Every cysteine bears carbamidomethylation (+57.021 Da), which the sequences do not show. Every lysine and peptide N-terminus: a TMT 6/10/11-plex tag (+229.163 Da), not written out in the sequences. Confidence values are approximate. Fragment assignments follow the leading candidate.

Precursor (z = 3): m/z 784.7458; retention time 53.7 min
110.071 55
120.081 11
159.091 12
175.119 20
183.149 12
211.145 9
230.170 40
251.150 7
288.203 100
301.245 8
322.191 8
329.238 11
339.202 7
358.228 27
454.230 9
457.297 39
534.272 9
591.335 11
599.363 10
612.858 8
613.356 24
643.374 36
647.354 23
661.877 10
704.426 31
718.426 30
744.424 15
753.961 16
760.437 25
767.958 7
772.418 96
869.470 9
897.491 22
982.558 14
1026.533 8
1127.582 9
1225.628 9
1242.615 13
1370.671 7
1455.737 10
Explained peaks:
* 110.071 = immonium H
* 159.091 = immonium W
* 175.119 = y1+
* 183.149 = int PL-CO
* 211.145 = int PL
* 230.170 = whole tag
* 251.150 = int HL
* 288.203 = y2+
* 339.202 = int PLQ
* 358.228 = b1+
* 454.230 = int PLQD
* 457.297 = b2+
* 534.272 = y4+
* 643.374 = b3+
* 647.354 = y5+
* 744.424 = a4+
* 760.437 = y6+
* 772.418 = b4+
* 869.470 = b5+
* 897.491 = y7+
* 982.558 = b6+
* 1026.533 = y8+
* 1127.582 = y9+
* 1225.628 = b8+
* 1242.615 = y10+
* 1370.671 = y11+
* 1455.737 = b10+
Proposed peptides: {"QVWEPLQDTEHLIMDLR": 0.99}
Modifications: only the fixed ones
Calculated mass: 2351.2147 Da
Error: +0.4 ppm
Backbone bonds with an ion: 15 of 16
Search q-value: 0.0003
Source protein: Retinol-binding protein 3 (RBP3, P10745)
Residues: 463-479
Species: Homo sapiens
Observed mass: 2351.216 Da
Residues whose order the peaks leave open: M14-D15

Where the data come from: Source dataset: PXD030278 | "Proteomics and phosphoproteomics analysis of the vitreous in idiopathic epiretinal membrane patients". The sample originates from Homo sapiens. Recorded for this sample: material: vitreous humor. The protease here was trypsin. Setup: Orbitrap Exploris 480, HCD.